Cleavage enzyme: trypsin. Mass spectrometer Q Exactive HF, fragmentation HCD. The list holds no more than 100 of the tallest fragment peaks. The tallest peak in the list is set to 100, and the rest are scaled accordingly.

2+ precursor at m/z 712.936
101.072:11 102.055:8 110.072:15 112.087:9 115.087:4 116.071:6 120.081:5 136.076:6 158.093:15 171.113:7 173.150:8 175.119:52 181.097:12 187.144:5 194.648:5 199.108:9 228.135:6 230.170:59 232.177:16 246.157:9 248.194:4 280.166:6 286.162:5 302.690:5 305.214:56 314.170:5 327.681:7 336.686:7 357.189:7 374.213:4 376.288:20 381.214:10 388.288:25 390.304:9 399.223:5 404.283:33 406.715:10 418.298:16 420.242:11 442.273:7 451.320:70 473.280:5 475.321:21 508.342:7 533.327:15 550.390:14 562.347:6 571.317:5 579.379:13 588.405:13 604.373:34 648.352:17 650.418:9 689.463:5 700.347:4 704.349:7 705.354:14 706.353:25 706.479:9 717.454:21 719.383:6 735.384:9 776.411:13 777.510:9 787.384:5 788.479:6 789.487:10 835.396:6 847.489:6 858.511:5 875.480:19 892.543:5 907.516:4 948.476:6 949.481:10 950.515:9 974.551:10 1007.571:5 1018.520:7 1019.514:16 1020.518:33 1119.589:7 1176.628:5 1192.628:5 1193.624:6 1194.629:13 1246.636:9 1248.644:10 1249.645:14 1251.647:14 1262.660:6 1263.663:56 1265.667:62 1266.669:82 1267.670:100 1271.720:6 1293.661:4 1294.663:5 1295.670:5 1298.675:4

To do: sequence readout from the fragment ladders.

Neutral mass 1423.857 Da (precursor m/z 712.936, 2+).

y ions in order from the C-terminus, measured from water plus a proton (19.018):
y1 451.320: +432.302 = K(+304.21)
y2 550.390: +99.070 = V
y ion 706.479: +156.089 = a mass that would fit R, or G + V
y ion 777.510: +71.031 = A
y ion 892.543: +115.033 = D
y ion 1007.571: +115.028 = D
What remains between the final y ion and the whole peptide (MH+)? 417.29 = L/I with the terminal +304.21

b ladder as read from the N-terminus, with a proton (1.007) as the base:
b1 418.298: +417.291 = L/I with the terminal +304.21
b2 533.327: +115.029 = D
b3 648.352: +115.025 = D
b4 719.383: +71.031 = A
b5 776.411: +57.028 = G
b6 875.480: +99.069 = V
b7 974.551: +99.071 = V
How far from the last b ion to MH+ minus water? 432.30 = K(+304.21)

The spectrum is assigned to [+304.2071]-IDDAGVVK[+304.2071], calculated mass 1423.853 Da. Note that the steps do not separate L from I.

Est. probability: 0.99
Ions assigned:
305.214 cleaved tag
390.304 a1
418.298 b1
451.320 y1
533.327 b2
550.390 y2
648.352 b3
706.479 y4
719.383 b4
776.411 b5
777.510 y5
847.489 a6
875.480 b6
892.543 y6
974.551 b7
1007.571 y7